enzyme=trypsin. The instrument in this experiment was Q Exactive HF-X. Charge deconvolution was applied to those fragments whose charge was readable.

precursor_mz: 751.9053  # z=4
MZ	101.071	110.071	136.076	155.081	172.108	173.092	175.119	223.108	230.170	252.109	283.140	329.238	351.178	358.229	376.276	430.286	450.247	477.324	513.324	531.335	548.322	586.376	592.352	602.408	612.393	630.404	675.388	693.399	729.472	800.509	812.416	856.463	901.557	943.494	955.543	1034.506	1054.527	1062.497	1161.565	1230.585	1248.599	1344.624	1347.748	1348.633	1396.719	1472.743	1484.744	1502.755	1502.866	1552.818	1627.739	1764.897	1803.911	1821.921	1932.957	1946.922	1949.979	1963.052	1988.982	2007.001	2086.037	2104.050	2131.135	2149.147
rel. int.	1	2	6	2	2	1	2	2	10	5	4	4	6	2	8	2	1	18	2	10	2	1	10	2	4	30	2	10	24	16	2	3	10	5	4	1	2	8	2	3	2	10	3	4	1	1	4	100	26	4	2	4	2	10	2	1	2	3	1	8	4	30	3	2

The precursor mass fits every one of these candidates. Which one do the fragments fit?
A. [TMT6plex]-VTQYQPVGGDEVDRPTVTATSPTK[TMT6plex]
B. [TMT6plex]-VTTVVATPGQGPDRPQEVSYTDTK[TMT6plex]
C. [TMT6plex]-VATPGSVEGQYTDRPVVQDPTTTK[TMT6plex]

Answer B: [TMT6plex]-VTTVVATPGQGPDRPQEVSYTDTK[TMT6plex]. Matched b and y ions per candidate: 6 for A, 22 for B and 3 for C.

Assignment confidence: 0.99
Fragment assignments: y1 (376.276); y2 (477.324); y3 (592.352); y4 (693.399); y5 (856.463); y6 (943.494); y10 (1396.719); y11 (1552.818); y13 (1764.897); y14 (1821.921); y15 (1949.979); y16 (2007.001); y17 (2104.050); b1 (329.238); b2 (430.286); b3 (531.335); b4 (630.404); b5 (729.472); b6 (800.509); b7 (901.557); b17 (1963.052); b19 (2149.147); y4-H2O (675.388); y14-H2O (1803.911); y15-NH3 (1932.957); y16-H2O (1988.982); y17-H2O (2086.037); b3-H2O (513.324); b4-H2O (612.393); b19-H2O (2131.135); a4 (602.408); internal PG (155.081); internal AT (173.092); internal PGQ (283.140); imm Q (101.071); imm Y (136.076); tag ion (230.170)